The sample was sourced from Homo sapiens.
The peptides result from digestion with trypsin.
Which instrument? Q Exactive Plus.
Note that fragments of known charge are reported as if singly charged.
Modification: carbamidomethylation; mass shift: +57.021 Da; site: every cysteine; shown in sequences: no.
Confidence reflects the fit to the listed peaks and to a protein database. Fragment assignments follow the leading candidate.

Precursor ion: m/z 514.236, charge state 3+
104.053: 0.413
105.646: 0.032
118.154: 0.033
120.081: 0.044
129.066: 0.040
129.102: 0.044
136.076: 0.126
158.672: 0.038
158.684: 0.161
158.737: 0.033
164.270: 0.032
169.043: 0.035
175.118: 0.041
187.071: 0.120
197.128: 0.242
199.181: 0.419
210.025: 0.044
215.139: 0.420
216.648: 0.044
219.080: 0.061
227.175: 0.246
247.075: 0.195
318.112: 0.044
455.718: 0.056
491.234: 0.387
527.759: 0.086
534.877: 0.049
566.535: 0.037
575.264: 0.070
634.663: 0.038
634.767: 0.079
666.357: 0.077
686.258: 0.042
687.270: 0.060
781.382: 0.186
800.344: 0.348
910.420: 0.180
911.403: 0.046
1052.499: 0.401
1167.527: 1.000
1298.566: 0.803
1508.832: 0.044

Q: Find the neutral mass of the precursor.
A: That works out to 1539.686 Da: (m/z − 1.00728) × 3.

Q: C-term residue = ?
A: Arginine, symbol R.

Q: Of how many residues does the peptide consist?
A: The peptide is 13 residues long.

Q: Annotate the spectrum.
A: 175.118 y(1); 666.357 y(5); 781.382 y(6); 910.420 y(7); 455.718 y(7)^2; 491.234 y(8)^2; 1052.499 y(9); 1167.527 y(10); 1298.566 y(11); 575.264 y(10)-H2O^2; 215.139 a(2); 187.071 internal-DA; 219.080 internal-MD-CO; 247.075 internal-MD; 318.112 internal-MDA; 104.053 imm M; 136.076 imm Y

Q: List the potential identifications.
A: EIMDAAEDYAKER
Probability: 0.99
Not ruled out: none

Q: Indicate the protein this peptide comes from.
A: Aspartate--tRNA ligase, cytoplasmic (DARS1, P14868), residues 16 to 28.

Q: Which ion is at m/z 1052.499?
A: That's y(9) at m/z 1052.499, in other words the last 9 residues (AAEDYAKER), charge 1+.

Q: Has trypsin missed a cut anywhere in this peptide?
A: Missed cleavages: 1; C-terminal to K11.

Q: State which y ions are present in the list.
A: y1, y5, y6, y7, y8, y9, y10 and y11.